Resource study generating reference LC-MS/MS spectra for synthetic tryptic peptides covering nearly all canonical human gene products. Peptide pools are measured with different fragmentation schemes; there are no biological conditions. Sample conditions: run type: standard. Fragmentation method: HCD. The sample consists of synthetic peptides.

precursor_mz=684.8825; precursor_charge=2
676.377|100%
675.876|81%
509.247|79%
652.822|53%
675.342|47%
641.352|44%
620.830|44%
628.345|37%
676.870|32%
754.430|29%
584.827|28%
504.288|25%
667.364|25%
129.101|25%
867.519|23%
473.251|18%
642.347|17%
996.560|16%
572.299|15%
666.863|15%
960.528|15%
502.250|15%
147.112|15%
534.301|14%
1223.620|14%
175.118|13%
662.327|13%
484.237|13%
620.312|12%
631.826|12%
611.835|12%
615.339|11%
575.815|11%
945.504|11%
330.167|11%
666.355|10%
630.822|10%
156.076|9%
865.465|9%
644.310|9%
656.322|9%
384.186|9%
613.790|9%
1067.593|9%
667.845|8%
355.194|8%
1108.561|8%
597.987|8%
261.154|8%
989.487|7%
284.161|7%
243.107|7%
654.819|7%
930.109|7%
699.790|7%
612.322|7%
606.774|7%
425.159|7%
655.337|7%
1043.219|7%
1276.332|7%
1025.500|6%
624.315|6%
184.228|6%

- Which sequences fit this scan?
  ISTAEILHSRNK
Chance of being right: 0.99

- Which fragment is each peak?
  y1 147.112
y2 261.154
y4 504.288
y5 641.352
y6 754.430
y7 867.519
y8 996.560
y9 1067.593
y9 2+ 534.301
y10 2+ 584.827
y11 2+ 628.345
b5 502.250
b6 615.339
b8 865.465
b11 2+ 611.835
y1-H2O 129.101
y5-NH3 624.315
y10-H2O 2+ 575.815
b3-H2O 284.161
b4-H2O 355.194
b5-H2O 484.237
parent-H2O 2+ 675.876
parent-NH3 2+ 676.377

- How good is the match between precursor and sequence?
  m/z (calc) = 684.8833; error = -1.2 ppm.

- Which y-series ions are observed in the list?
  y1, y2, y4, y5, y6, y7, y8, y9, y10 and y11.

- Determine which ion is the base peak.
  For m/z 676.377, the assignment is parent-NH3 2+: the whole peptide after loss of ammonia.

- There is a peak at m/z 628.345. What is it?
  m/z 628.345 is due to y11 2+, that is, the last 11 residues (STAEILHSRNK), charge 2+.